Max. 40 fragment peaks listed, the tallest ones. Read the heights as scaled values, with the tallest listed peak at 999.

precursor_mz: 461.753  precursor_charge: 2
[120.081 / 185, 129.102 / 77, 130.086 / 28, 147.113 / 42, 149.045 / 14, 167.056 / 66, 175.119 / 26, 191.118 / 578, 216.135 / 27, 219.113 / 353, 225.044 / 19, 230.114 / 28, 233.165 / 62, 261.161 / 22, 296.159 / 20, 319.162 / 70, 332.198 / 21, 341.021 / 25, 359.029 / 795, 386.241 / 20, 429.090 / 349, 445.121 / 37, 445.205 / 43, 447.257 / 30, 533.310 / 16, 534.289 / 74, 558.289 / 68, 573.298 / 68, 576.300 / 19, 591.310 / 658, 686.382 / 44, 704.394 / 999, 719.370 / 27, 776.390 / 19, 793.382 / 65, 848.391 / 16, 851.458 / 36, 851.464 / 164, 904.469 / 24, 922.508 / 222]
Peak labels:
ion	m/z
y7	704.394
y6	591.310
a2	191.118
b2	219.113
imm F	120.081
y8	851.464
y1-H2O	129.102
y5	534.289
y3	319.162
y6-H2O	573.298
internal-FL-CO	233.165
y7-H2O	686.382
y1	147.113
y4	447.257
y1-NH3	130.086
internal-SK	216.135
internal-FL	261.161
b3	332.198
internal-LGSK	386.241
y6^2	296.159
b8	776.390
Leading candidate: AFLGSKGDK [very strong, 99%]
Theoretical neutral mass: 921.4920 Da; Explained intensity: 65%; Backbone bonds with an ion: 7 of 8; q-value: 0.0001; Protein: Sentrin-specific protease 8 (Senp8, Q9D2Z4); Observed mass: 921.491 Da

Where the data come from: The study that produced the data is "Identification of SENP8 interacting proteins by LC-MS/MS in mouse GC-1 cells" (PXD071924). Material from Mus musculus was analysed. The sample: strain: GC-1 spermatogonial cell line; material: cell lysate; genotype: Flag-SENP8 overexpression; extract: anti-Flag immunoprecipitation, in-gel digest. The digesting enzyme was trypsin. Note that the instrument was Orbitrap Fusion Lumos. Where isotope peaks gave a fragment's charge, it was converted to its singly charged m/z.